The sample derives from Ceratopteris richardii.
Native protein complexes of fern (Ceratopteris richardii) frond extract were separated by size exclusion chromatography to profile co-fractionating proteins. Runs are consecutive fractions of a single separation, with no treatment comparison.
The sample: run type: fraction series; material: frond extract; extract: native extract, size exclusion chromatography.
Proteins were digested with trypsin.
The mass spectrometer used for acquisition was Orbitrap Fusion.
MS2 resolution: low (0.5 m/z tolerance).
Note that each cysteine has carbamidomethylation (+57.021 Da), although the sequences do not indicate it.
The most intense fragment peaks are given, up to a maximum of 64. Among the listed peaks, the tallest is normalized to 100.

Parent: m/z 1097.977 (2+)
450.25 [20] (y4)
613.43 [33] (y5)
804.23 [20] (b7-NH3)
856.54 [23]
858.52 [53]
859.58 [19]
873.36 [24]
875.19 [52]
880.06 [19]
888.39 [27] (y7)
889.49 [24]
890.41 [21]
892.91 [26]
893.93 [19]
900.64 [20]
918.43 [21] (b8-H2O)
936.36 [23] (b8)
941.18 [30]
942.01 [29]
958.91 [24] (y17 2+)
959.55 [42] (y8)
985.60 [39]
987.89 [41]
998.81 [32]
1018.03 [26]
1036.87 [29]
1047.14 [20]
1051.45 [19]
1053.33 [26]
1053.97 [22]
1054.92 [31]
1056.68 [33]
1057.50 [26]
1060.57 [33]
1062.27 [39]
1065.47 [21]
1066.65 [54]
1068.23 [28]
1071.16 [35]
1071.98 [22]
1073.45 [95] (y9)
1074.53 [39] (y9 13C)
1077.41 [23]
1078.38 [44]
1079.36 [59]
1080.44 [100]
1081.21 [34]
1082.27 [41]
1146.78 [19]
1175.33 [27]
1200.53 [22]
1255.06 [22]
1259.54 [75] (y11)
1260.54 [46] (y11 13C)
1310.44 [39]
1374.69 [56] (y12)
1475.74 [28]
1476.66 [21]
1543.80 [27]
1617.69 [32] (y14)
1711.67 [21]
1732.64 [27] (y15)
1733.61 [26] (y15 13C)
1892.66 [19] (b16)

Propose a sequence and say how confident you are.
FMLADNEDGENAM(+15.99)QYFGVK 99%

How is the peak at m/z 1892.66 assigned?
The signal at m/z 1892.66 corresponds to b16, namely the first 16 residues (FMLADNEDGENAMQYF), charge 1+.

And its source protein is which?
Protein disulfide-isomerase (KP509_01G011100, A0A8T2VI33), residues 305 to 323.